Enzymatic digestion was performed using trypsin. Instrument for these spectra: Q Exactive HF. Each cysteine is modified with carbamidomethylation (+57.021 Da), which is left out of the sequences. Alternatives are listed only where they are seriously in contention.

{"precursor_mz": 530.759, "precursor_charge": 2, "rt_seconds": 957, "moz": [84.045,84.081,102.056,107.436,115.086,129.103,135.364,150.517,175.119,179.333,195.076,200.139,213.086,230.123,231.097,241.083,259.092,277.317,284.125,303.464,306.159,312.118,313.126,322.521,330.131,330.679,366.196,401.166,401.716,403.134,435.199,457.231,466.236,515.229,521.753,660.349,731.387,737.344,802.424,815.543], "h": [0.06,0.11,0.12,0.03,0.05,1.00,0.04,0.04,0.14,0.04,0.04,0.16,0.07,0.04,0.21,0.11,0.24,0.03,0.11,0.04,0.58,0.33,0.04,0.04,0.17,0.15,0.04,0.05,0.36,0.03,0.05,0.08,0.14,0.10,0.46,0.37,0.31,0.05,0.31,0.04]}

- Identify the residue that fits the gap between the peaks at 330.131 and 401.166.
  For a gap of 71.035, the match is alanine (A), with residue mass 71.037.

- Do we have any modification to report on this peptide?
  No.

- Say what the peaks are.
  immonium E-H2O	84.045
immonium K-NH3	84.081
a1	102.056
y1	175.119
int(AK)	200.139
a2	231.097
b2-H2O	241.083
b2	259.092
y2	306.159
b3-H2O	312.118
b3	330.131
y5 2+	330.679
y6 2+	366.196
b4	401.166
y7 2+	401.716
y3	435.199
y8-H2O 2+	457.231
y8 2+	466.236
y4-NH3	515.229
precursor-H2O 2+	521.753
y5	660.349
y6	731.387
b7-H2O	737.344
y7	802.424

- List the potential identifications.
  EEAAKPEMR 99%

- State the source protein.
  DUF378 domain-containing protein (BATR1942_13535, A0ABM5M0D4), residues 70 to 78.